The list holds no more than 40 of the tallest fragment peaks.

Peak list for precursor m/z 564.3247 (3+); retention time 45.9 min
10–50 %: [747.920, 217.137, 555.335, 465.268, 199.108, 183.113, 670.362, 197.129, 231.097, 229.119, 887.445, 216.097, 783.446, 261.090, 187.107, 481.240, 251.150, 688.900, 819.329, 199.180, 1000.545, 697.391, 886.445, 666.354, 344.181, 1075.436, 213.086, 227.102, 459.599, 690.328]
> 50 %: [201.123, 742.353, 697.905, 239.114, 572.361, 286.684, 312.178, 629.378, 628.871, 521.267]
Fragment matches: 572.361 (y4); 286.684 (y4++); 629.378 (y10++ 13C); 628.871 (y10++); 747.920 (y12++); 555.335 (y4-NH3); 465.268 (y11+++); 670.362 (y5-NH3); 197.129 (b2); 783.446 (y6-NH3); 481.240 (internal HTEL); 697.391 (y11++); 344.181 (internal TEL)
Suggested sequence: VPTHTELLLDLQRR 90%
Modified residues: none; Chemical formula: C74H127N23O22; Precursor mass error: -0.2 ppm; Matched intensity: 36%; Cleavages seen: 4 of 13; Organism: Leishmania mexicana; Measured neutral mass: 1689.952 Da

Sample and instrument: Source organism: Leishmania mexicana MHOM/GT/2001/U1103. Conditions of this sample: strain: MHOM/GT/2001/U1103 Cas9 T7; material: flagellar skeletons (axonemes) of promastigotes; genotype: parental (Cas9 T7); extract: detergent- and salt-insoluble flagellar skeleton fraction. Proteins were subjected to digestion with trypsin. Instrument = Q Exactive; fragmentation = HCD.